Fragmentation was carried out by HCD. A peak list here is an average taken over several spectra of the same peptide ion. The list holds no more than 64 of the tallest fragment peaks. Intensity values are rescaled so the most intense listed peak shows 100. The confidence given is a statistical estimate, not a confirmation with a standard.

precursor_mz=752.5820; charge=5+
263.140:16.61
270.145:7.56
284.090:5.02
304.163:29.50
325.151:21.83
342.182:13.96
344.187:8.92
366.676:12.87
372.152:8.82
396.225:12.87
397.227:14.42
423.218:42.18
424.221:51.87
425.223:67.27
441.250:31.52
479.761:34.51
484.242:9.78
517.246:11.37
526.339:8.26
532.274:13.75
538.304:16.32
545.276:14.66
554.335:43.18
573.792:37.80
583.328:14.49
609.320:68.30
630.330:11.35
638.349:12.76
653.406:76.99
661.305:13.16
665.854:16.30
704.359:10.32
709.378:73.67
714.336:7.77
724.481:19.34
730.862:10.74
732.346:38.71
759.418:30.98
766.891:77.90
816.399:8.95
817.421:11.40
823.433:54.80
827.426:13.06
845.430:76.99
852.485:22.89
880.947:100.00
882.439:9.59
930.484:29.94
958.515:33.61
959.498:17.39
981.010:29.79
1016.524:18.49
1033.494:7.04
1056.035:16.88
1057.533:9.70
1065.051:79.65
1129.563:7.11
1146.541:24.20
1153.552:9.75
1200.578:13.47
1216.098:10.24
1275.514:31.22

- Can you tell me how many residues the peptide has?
  Residues: 35.

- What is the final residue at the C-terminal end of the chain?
  Arginine, symbol R.

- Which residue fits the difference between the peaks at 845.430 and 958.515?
  The two peaks differ by 113.085; this matches leucine or isoleucine (L/I), residue mass 113.084.

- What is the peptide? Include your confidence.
  GHHTDIAIIMGLAGNEPATVDIDSIPGFIRDVEER (0.99)

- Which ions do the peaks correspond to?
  {"y2": 304.163, "y4": 532.274, "y10 2+": 609.320, "y12 2+": 709.378, "y13 2+": 766.891, "y14 2+": 823.433, "y15 2+": 880.947, "y16 2+": 930.484, "y17 2+": 981.010, "y18 2+": 1016.524, "y19 2+": 1065.051, "y20 2+": 1129.563, "b6": 661.305, "b7": 732.346, "b7 2+": 366.676, "b8": 845.430, "b8 2+": 423.218, "b9": 958.515, "b9 2+": 479.761, "b10 2+": 545.276, "b11 2+": 573.792, "b12 2+": 630.330, "b13 2+": 665.854, "b21 2+": 1057.533, "b7-H2O": 714.336, "b8-H2O": 827.426, "a7": 704.359, "internal PAT": 270.145, "internal AGNE": 372.152, "internal PATVD": 484.242}

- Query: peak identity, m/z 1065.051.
  Peak at m/z 1065.051, assigned y19 2+: the last 19 residues (PATVDIDSIPGFIRDVEER), charge 2+.